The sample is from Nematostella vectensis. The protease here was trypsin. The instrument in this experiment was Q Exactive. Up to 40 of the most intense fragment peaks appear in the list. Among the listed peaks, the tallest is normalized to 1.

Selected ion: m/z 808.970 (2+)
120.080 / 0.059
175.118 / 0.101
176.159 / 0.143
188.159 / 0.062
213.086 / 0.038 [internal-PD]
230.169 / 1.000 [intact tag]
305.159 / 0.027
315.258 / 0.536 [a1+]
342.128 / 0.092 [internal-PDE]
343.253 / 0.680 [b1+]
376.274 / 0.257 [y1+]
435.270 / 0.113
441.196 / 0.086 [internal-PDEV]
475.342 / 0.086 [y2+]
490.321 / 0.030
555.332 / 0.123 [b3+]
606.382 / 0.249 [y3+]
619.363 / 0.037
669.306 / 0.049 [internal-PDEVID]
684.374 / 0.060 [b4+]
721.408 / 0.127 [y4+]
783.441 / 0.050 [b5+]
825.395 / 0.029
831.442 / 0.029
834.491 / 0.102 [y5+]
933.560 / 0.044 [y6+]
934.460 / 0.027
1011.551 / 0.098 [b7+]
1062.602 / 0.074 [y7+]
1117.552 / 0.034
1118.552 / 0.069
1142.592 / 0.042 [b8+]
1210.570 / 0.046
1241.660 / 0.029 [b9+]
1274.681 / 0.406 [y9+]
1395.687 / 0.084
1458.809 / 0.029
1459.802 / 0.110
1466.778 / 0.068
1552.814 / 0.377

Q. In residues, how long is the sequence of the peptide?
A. Its length is 10 residues.

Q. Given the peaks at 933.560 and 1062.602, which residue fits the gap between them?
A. The gap equals 129.042 and corresponds to glutamate (E), which has a residue mass of 129.043.

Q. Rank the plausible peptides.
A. [TMT6plex]-IPDEVIDMVK[TMT6plex], 99%

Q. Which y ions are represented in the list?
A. y1, y2, y3, y4, y5, y6, y7 and y9.

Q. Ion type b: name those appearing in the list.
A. b1, b3, b4, b5, b7, b8 and b9.

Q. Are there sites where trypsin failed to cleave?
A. It has none.